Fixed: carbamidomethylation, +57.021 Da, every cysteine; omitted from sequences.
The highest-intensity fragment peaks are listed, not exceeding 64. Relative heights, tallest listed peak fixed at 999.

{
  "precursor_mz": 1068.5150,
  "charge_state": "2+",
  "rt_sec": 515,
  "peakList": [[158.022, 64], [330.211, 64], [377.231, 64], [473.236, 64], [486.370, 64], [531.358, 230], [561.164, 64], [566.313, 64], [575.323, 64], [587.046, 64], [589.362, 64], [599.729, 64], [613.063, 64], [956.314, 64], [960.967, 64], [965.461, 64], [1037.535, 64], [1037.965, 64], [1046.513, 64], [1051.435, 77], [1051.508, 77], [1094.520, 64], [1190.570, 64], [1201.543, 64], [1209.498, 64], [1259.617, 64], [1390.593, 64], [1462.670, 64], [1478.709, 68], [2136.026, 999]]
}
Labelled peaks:
m/z 473.236: b4
m/z 960.967: y17(2+)
m/z 965.461: y8
m/z 1094.520: y9
m/z 1462.670: b13
m/z 1478.709: y13
m/z 2136.026: p
Rank 1: TNEKGQVVADEYQQTSNPK (highly likely)
Mods: none
Monoisotopic mass: 2135.0131 Da
Mass error: +1.1 ppm
Observed mass: 2135.015 Da
Residues whose order the peaks leave open: T1-N2, E3-K4, G5-Q6, V7-D10, Y12-Q13, Q14-K19

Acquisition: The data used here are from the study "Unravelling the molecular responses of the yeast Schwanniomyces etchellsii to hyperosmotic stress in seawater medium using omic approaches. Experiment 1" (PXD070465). Sample details: organism: Schwanniomyces etchellsii; strain: CECT 11406; material: yeast cells. Proteins were cut into peptides with trypsin. The instrument in this experiment was TripleTOF 6600+.